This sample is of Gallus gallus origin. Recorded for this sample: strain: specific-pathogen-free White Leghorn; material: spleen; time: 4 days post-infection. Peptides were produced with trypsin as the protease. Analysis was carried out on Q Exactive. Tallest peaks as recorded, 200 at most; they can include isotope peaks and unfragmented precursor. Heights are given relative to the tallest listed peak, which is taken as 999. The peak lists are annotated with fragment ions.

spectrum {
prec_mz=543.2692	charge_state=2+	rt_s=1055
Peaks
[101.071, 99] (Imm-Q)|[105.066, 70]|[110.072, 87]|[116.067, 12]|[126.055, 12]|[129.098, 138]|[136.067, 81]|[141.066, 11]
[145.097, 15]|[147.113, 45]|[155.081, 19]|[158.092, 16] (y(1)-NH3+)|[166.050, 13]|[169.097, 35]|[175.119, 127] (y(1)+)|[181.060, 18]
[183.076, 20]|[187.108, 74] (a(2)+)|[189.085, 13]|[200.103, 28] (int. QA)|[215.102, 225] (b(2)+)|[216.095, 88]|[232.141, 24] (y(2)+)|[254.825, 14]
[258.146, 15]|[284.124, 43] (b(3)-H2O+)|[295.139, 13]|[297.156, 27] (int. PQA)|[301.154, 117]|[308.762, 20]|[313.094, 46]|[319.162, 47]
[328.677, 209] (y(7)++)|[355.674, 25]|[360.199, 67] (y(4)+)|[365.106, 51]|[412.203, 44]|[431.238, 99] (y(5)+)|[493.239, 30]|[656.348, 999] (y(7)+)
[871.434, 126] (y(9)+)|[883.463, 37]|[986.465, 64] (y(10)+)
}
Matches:
1. VDSQPQAGAGR (prob. 0.99)
Mods: none | Molecular formula: C43H72N16O17 | Calculated monoisotopic mass: 1084.5261 Da | Precursor mass error: -2.1 ppm | Share of listed intensity explained: 66% | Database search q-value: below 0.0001 | From protein: Protocadherin-16 (DCHS1, A0A8V0X9M6) | Position in protein: 2837-2847 | Protein's organism: Gallus gallus | Measured neutral mass: 1084.524 Da